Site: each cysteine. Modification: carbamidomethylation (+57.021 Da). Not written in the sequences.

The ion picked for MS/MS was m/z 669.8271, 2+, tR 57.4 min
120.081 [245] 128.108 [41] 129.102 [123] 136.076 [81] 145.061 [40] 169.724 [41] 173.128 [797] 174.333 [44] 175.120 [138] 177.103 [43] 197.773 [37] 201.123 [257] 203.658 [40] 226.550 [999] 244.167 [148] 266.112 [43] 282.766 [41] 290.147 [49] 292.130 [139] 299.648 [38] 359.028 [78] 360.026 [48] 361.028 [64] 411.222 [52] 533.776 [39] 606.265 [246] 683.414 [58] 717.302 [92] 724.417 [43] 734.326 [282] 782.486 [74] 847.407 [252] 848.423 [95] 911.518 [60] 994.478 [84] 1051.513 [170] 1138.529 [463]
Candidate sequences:
#1 TVSGFLQGMQDR, probability 99%
Modified residues: none
Theoretical neutral mass: 1337.6398 Da
Error: -0.1 ppm
Cleavages seen: 8 of 11
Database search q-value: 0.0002
Order not fixed by the main ion series: T1-V2, G8-Q10
Interpreted peaks:
| m/z | ion |
|---|---|
| 120.081 | immonium F |
| 145.061 | internal-SG |
| 173.128 | a2 |
| 175.120 | y1 |
| 201.123 | b2 |
| 290.147 | y2 |
| 292.130 | internal-SGF |
| 606.265 | y5 |
| 717.302 | y6-NH3 |
| 734.326 | y6 |
| 847.407 | y7 |
| 994.478 | y8 |
| 1051.513 | y9 |
| 1138.529 | y10 |

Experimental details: Sample organism: Fomitopsis pinicola. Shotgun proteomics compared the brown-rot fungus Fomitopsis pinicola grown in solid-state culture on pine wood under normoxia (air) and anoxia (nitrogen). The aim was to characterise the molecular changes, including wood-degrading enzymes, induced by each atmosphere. Enzyme used for proteolysis: trypsin. Spectra from Orbitrap Exploris 480.